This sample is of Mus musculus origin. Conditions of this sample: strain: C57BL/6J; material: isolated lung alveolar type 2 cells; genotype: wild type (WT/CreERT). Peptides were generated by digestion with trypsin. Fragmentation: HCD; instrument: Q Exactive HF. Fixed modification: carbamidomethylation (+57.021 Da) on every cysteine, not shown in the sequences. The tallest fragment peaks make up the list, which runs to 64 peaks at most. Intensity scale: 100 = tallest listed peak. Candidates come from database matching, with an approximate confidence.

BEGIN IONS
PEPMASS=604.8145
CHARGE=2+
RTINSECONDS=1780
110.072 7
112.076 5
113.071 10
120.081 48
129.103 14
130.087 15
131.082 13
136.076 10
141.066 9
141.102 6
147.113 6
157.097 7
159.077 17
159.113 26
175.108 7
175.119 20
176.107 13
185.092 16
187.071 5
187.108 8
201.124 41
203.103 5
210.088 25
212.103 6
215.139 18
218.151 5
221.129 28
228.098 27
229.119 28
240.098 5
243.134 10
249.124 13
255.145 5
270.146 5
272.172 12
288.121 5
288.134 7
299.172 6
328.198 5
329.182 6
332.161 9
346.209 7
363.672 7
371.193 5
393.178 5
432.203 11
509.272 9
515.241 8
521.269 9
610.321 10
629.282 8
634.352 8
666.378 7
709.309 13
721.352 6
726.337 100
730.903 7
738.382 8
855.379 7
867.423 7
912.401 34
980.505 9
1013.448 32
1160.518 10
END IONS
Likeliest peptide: VELEQTYQAK (confidence 0.99)
Calculated monoisotopic mass: 1207.6085 Da; Error: +4.9 ppm; Explained intensity: 22%; Protein match: Lamin-B2 (Lmnb2, P21619); Residues: 254-263; Organism: Mus musculus; Neutral mass: 1207.614 Da; Residues whose order the peaks leave open: V1-E2
Identified fragments:
129.103 → y1-18
130.087 → y1-17
136.076 → imm. Y
147.113 → y1
201.124 → a2
218.151 → y2
229.119 → b2
328.198 → y3-18
329.182 → y3-17
346.209 → y3
509.272 → y4
610.321 → y5
721.352 → y6-17
738.382 → y6
867.423 → y7
980.505 → y8